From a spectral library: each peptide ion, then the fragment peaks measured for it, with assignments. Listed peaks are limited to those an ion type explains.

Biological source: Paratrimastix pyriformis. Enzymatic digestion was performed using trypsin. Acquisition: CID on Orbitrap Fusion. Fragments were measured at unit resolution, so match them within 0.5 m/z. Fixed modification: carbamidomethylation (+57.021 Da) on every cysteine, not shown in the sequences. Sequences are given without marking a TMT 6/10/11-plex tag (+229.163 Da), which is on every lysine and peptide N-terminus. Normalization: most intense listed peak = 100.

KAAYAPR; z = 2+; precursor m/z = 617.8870
255.2 / 11 <y2-17>,
272.3 / 6 <y2>,
343.3 / 5 <y3>,
446.9 / 25 <b4^2>,
482.3 / 48 <b5^2>,
506.3 / 6 <y4>,
559.5 / 3 <a1>,
577.3 / 7 <y5>,
609.3 / 100 <parent-18^2>,
648.3 / 15 <y6>,
649.4 / 2 <y6 iso1>,
658.5 / 8 <b2>,
701.5 / 2 <a3>,
729.5 / 10 <b3>,
892.5 / 20 <b4>,
963.7 / 49 <b5>,
1060.7 / 5 <b6>
How sure: 0.99

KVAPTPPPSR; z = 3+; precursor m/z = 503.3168
175.2 / 6 <y1>,
277.3 / 7 <y5^2>,
294.4 / 13 <b1^2>,
343.7 / 32 <b2^2>,
359.2 / 2 <y3>,
376.2 / 4 <y7^2>,
379.3 / 100 <b3^2>,
456.5 / 15 <y4>,
478.4 / 48 <b5^2>,
497.3 / 36 <parent-18^3>,
553.3 / 23 <y5>,
554.4 / 3 <y5 iso1>,
575.5 / 3 <b7^2>,
654.3 / 3 <y6>,
667.4 / 14 <b9^2>,
686.5 / 2 <b2>,
751.4 / 44 <y7>,
752.6 / 12 <y7 iso1>,
757.5 / 5 <b3>,
822.5 / 6 <y8>,
921.5 / 3 <y9>,
955.7 / 5 <b5>
How sure: 0.99